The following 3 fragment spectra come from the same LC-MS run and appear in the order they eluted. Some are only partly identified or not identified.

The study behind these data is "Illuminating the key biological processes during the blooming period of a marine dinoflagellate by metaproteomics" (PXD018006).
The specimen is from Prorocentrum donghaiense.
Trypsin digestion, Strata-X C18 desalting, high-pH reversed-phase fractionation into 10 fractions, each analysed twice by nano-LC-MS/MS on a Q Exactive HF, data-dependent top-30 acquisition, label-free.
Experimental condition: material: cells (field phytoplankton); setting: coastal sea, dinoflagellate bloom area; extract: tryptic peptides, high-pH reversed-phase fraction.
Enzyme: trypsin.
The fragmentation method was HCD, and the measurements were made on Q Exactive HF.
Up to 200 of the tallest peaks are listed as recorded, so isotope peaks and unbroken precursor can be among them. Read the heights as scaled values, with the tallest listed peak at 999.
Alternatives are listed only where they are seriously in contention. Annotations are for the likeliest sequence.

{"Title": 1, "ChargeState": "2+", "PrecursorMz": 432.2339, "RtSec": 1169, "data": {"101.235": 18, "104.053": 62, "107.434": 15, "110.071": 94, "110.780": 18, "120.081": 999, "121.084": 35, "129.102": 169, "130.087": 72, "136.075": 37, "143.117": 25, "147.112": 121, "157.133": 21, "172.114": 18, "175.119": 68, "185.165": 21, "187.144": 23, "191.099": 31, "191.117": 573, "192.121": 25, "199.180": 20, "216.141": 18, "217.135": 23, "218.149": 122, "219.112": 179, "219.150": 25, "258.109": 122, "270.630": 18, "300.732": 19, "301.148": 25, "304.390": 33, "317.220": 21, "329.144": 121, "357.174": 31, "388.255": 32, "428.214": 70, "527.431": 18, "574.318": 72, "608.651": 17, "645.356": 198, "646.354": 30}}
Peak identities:
immonium F	120.081
immonium F M+1	121.084
y1-H2O	129.102
y1-NH3	130.087
y1	147.112
a2	191.117
a2 M+1	192.121
y2	218.149
b2	219.112
y2 M+1	219.150
internal AAD	258.109
y3	317.220
internal AADA	329.144
internal ADAV	357.174
y4	388.255
y6	574.318
y7	645.356
y7 M+1	646.354
Call: AFAADAVAK
Confidence in the match: strong
Other contenders: n/a
Precursor error: -1.9 ppm; Matched intensity: 80%; Precursor neutral mass: 862.453 Da

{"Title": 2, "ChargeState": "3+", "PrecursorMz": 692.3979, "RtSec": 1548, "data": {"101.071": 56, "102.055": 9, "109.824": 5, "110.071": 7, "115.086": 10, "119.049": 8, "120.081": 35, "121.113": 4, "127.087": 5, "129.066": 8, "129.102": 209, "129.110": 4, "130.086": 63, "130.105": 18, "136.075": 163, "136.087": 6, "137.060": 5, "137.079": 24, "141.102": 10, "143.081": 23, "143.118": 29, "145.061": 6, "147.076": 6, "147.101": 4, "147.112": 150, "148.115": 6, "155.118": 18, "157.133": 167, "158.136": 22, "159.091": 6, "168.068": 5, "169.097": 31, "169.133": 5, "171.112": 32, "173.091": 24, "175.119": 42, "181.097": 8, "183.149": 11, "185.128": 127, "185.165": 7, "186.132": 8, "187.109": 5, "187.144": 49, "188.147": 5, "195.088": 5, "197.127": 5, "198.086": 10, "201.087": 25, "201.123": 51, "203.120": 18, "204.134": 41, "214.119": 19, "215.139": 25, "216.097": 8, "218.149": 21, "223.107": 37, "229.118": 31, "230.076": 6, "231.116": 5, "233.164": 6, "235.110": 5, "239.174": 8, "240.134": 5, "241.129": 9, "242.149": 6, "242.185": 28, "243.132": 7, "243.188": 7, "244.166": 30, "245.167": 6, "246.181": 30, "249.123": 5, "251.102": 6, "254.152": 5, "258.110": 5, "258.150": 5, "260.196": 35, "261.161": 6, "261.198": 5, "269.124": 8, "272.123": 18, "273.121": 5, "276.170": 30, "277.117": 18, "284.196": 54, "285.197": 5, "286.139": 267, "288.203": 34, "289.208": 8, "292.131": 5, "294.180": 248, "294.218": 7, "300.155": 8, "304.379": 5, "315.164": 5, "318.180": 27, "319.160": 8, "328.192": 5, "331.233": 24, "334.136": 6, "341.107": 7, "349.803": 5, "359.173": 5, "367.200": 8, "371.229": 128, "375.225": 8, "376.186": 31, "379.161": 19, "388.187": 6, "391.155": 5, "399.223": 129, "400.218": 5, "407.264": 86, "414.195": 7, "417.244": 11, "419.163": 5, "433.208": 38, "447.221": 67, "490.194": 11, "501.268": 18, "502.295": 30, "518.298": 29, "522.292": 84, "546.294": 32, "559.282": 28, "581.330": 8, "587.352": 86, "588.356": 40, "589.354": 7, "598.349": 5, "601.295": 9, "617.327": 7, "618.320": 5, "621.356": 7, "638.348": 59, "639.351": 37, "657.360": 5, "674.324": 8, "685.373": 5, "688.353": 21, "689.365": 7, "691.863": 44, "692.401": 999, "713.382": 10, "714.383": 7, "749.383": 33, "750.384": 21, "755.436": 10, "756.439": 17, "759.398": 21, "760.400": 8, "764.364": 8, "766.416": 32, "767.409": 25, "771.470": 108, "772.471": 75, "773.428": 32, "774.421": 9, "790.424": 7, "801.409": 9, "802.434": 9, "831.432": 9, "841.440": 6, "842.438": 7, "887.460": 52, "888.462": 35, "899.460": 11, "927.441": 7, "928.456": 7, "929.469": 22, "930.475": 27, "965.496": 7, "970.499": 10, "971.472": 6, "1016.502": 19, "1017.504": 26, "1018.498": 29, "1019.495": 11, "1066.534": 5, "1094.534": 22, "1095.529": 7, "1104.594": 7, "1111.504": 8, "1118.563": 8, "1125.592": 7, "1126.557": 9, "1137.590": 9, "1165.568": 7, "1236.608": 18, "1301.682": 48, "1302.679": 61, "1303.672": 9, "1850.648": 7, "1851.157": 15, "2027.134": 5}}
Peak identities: no assignments
Call: none found
Precursor neutral mass: 2074.172 Da

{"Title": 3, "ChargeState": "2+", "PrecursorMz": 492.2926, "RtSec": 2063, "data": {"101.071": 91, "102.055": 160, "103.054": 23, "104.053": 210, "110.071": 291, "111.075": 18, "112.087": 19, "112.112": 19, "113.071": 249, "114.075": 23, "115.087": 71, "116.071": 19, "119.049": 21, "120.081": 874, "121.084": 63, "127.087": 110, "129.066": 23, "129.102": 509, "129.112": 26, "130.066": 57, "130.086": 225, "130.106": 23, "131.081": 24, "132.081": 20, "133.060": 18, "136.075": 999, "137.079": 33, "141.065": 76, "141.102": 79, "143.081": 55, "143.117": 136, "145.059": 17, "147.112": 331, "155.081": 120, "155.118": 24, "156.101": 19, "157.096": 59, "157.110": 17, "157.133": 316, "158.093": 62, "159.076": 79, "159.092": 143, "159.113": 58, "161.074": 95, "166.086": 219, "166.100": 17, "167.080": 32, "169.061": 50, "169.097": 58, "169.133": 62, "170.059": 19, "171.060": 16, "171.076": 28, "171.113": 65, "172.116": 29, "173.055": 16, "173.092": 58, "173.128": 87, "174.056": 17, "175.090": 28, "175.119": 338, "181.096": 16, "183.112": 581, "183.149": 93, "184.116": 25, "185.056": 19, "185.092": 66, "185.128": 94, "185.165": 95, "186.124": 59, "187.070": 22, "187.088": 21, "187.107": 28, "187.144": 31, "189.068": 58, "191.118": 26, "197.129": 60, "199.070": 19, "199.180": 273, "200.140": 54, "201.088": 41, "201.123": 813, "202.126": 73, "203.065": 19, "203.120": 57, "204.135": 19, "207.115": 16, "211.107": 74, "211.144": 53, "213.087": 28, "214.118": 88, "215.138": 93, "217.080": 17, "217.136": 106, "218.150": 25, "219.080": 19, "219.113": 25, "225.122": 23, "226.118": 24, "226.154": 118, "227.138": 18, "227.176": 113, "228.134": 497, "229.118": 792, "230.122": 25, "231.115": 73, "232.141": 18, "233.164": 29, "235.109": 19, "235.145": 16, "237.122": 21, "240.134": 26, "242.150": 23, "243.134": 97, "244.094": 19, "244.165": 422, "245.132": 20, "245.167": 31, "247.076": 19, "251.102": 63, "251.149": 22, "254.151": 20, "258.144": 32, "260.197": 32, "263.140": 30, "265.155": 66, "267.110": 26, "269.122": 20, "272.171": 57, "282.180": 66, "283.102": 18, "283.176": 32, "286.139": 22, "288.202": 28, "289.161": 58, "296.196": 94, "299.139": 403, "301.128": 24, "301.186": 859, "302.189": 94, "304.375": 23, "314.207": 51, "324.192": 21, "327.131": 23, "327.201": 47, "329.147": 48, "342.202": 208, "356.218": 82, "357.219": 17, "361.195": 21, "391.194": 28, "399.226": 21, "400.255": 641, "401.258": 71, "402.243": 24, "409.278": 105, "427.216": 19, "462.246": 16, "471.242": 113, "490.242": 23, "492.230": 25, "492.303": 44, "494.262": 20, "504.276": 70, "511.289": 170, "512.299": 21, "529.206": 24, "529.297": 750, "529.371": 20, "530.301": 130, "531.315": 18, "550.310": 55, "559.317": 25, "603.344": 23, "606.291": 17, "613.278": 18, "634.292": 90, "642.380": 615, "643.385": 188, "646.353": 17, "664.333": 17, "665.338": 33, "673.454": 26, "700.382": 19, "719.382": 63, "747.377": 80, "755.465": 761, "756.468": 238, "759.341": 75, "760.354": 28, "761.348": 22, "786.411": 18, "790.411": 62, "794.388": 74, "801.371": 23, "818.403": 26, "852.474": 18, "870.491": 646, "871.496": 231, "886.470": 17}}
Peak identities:
immonium E	102.055
internal GP-CO	127.087
y1-H2O	129.102
y1-NH3	130.086
y1	147.112
internal GP	155.081
internal VG	157.096
internal LI-CO	199.180
a2	201.123
a2 M+1	202.126
b2-H2O	211.107
internal IE-CO	215.138
internal IE-H2O	225.122
y2-H2O	226.154
y2-NH3	227.138
internal LI	227.176
b2	229.118
b2 M+1	230.122
internal IE	243.134
y2	244.165
y2 M+1	245.167
internal VGP	254.151
y5²⁺	265.155
y3-H2O	283.176
internal EVG	286.139
y3	301.186
y3 M+1	302.189
a3	314.207
b3-H2O	324.192
b3	342.202
internal LIE	356.218
internal LIE M+1	357.219
internal IEVG	399.226
y4	400.255
y4 M+1	401.258
internal DLIE	471.242
y5-H2O	511.289
y5	529.297
y5 M+1	530.301
y6	642.380
y6 M+1	643.385
y7	755.465
y7 M+1	756.468
y8-H2O	852.474
y8	870.491
y8 M+1	871.496
Call: LDLIEVGPK
Confidence in the match: very strong
Other contenders: n/a
Precursor error: +0.8 ppm; Matched intensity: 50%; Precursor neutral mass: 982.571 Da